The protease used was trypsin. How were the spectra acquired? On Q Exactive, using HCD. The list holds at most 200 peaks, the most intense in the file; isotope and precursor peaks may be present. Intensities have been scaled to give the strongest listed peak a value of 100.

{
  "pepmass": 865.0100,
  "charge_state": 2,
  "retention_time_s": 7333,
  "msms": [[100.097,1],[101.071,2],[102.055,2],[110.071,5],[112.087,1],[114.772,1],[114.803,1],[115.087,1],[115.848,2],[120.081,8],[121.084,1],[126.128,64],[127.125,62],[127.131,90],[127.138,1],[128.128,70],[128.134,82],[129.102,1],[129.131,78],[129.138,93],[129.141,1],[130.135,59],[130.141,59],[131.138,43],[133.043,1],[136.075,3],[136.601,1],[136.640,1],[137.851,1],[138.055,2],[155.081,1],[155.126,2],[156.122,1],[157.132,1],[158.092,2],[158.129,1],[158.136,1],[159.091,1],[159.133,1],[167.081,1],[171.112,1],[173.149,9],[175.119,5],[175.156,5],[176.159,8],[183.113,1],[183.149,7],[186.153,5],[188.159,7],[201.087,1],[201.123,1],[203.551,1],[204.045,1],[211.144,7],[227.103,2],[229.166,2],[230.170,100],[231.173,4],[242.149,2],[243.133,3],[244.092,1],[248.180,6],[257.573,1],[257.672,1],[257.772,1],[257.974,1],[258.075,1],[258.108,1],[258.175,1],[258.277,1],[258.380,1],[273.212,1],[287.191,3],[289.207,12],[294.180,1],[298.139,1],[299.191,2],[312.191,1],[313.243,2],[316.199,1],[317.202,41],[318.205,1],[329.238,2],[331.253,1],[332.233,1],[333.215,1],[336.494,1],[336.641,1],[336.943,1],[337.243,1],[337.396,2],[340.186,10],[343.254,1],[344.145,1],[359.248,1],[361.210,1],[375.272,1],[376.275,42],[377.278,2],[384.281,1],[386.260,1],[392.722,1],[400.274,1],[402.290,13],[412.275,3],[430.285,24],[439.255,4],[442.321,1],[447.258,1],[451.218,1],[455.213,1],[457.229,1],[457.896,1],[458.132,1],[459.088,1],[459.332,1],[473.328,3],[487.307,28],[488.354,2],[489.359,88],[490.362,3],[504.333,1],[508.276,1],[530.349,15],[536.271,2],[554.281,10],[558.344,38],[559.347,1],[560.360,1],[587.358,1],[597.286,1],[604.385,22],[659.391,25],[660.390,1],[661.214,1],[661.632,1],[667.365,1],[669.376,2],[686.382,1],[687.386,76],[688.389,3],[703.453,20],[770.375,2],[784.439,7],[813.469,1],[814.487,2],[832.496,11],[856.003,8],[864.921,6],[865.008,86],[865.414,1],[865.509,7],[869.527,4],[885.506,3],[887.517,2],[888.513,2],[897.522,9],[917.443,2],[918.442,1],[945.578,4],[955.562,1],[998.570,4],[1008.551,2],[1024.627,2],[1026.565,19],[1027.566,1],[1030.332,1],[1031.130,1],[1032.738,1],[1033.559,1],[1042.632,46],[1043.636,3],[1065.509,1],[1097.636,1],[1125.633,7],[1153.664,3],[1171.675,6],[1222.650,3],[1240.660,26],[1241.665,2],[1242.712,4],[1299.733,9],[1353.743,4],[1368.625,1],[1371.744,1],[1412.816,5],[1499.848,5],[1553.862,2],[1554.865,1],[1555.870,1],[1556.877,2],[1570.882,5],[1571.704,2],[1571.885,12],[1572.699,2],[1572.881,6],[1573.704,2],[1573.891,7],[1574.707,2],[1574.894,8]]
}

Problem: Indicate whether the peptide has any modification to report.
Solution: Yes, modified as follows: a TMT 6/10/11-plex tag on the N-terminus and a TMT 6/10/11-plex tag on K12.

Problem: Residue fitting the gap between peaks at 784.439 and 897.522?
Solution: Delta = 113.083; match: leucine or isoleucine (L/I) (residue mass 113.084).

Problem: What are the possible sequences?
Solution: [+229.1629]-SLGAEPLEVDLK[+229.1629]
Estimated probability: 99%

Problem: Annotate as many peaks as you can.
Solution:
- 102.055: E immonium
- 126.128: reporter ion
- 127.125: reporter ion
- 127.131: reporter ion
- 127.138: reporter ion
- 128.128: reporter ion
- 128.134: reporter ion
- 129.131: reporter ion
- 129.138: reporter ion
- 129.141: reporter ion
- 130.135: reporter ion
- 130.141: reporter ion
- 131.138: reporter ion
- 171.112: internal LG
- 183.149: internal PL-CO
- 201.087: internal AE
- 211.144: internal PL
- 227.103: internal EP
- 230.170: cleaved tag
- 231.173: cleaved tag M+1
- 242.149: internal LGA
- 243.133: internal LE
- 258.108: internal GAE
- 289.207: a1
- 298.139: internal AEP
- 317.202: b1
- 318.205: b1 M+1
- 340.186: internal EPL
- 344.145: internal EVD
- 359.248: y1-NH3
- 376.275: y1
- 377.278: y1 M+1
- 402.290: a2
- 412.275: b2-H2O
- 430.285: b2
- 439.255: internal PLEV
- 457.229: internal LEVD
- 487.307: b3
- 489.359: y2
- 490.362: y2 M+1
- 530.349: a4
- 554.281: internal PLEVD
- 558.344: b4
- 559.347: b4 M+1
- 587.358: y3-NH3
- 604.385: y3
- 659.391: a5
- 660.390: a5 M+1
- 667.365: internal PLEVDL
- 669.376: b5-H2O
- 687.386: b5
- 688.389: b5 M+1
- 703.453: y4
- 784.439: b6
- 814.487: y5-H2O
- 832.496: y5
- 856.003: precursor-H2O²⁺
- 865.008: precursor²⁺
- 865.509: precursor²⁺ M+1
- 869.527: a7
- 897.522: b7
- 945.578: y6
- 998.570: a8
- 1008.551: b8-H2O
- 1024.627: y7-H2O
- 1026.565: b8
- 1027.566: b8 M+1
- 1042.632: y7
- 1043.636: y7 M+1
- 1097.636: a9
- 1125.633: b9
- 1153.664: y8-H2O
- 1171.675: y8
- 1222.650: b10-H2O
- 1240.660: b10
- 1241.665: b10 M+1
- 1242.712: y9
- 1299.733: y10
- 1353.743: b11
- 1412.816: y11

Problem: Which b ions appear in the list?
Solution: b1, b2, b3, b4, b5, b6, b7, b8, b9, b10 and b11.

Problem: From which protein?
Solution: NAD(P) transhydrogenase, mitochondrial (Nnt, Q61941), residues 268 to 279.

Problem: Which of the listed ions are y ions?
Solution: y1, y2, y3, y4, y5, y6, y7, y8, y9, y10 and y11.

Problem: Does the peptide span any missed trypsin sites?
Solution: Count: 0.